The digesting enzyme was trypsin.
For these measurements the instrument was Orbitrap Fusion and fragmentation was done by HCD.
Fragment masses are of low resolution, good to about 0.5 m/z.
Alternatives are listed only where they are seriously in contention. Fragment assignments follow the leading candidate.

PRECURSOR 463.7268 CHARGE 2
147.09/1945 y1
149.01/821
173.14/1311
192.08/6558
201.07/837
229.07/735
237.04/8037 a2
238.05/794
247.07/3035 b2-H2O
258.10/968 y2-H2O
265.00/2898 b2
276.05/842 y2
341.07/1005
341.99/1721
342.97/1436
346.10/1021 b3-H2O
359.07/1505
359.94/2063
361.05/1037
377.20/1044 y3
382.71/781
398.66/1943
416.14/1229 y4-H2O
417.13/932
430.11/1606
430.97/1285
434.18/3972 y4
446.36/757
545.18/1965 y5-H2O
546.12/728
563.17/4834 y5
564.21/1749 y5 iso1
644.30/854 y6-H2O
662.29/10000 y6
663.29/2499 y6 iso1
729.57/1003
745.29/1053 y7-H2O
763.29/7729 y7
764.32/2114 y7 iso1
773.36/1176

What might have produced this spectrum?
YTVEGTEK (confidence 99%)

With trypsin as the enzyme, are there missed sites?
The peptide contains none.

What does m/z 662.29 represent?
The peak at m/z 662.29 is the ion y6, which here means the last 6 residues (VEGTEK), charge 1+.

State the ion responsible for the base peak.
The peak at m/z 662.29 belongs to y6, i.e. the last 6 residues (VEGTEK), charge 1+.